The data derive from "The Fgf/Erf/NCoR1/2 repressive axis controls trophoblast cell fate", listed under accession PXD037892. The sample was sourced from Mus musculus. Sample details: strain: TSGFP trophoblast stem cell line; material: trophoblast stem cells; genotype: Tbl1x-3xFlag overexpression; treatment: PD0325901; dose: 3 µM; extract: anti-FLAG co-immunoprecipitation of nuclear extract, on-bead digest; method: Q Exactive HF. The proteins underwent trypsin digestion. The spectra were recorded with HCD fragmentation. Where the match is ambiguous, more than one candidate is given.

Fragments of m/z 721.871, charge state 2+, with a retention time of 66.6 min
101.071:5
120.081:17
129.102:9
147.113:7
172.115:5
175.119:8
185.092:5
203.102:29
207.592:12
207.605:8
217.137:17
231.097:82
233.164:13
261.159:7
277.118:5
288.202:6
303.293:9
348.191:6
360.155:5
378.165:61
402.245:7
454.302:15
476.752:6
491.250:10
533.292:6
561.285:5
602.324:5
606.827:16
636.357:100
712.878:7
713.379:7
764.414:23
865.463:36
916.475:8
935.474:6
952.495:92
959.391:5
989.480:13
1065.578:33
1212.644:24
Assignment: TEFLSTQPHNLR
Confidence: 99%
Calculated mass: 1441.7314 Da
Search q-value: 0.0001
Protein: Origin recognition complex subunit 2 (Orc2, Q60862)
Measured neutral mass: 1441.727 Da
Interpreted peaks: immonium Q at 101.07; immonium F at 120.08; y1 at 175.12; a2 at 203.10; b2 at 231.10; internal-FL-CO at 233.16; internal-FL at 261.16; internal-EF at 277.12; y2 at 288.20; internal-FLS at 348.19; b3-H2O at 360.16; b3 at 378.17; y3 at 402.25; y8++ at 476.75; b4 at 491.25; y9++ at 533.29; y10++ at 606.83; y5 at 636.36; y6 at 764.41; y7 at 865.46; y8-NH3 at 935.47; y8 at 952.50; y9 at 1065.58; y10 at 1212.64